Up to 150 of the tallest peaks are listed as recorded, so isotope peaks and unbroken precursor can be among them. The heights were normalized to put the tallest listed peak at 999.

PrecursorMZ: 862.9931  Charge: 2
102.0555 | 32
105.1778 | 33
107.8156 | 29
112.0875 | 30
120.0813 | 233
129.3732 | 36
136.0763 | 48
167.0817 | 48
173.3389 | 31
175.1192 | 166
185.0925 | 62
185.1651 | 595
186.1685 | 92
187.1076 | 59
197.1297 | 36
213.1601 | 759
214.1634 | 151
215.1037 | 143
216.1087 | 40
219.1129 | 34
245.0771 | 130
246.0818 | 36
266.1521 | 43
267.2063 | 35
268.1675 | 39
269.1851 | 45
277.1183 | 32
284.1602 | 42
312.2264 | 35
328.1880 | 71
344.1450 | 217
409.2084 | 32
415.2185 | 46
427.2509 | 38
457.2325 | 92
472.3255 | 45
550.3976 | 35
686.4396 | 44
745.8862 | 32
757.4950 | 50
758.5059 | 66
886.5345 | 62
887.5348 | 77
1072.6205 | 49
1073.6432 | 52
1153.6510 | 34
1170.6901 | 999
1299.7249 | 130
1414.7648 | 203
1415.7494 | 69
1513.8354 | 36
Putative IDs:
- VLVDEPSVEATIAILR 0.99
Monoisotopic mass: 1723.9720 Da
Precursor error: -0.2 ppm
Intensity explained: 47%
Neutral mass: 1723.972 Da
Labelled peaks: 175.1192 -> y1, 472.3255 -> y4, 757.4950 -> y7, 886.5345 -> y8, 1072.6205 -> y10, 213.1601 -> b2, 312.2264 -> b3, 427.2509 -> b4, 185.1651 -> a2, 266.1521 -> PSV-H2O internal, 284.1602 -> PSV internal, 328.1880 -> LVD internal, 344.1450 -> VDE internal, 415.2185 -> EATI internal, 457.2325 -> LVDE internal, 102.0555 -> imm. E, 112.0875 -> imm. R-NH3, 186.1685 -> a2 isotope, 214.1634 -> b2 isotope

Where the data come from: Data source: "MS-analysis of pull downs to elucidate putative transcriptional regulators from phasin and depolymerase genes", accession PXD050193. Sample: Cupriavidus necator H16. Sample conditions: strain: Re2058/pCB113 (derived from H16); material: promoter pull-down eluate from crude protein extract; medium: mineral salts medium with canola oil and urea; treatment: promoter DNA pull-down. Protease used: trypsin. The mass spectrometer was Q Exactive HF. Fragments with a clear isotope pattern were recalculated as singly charged ions.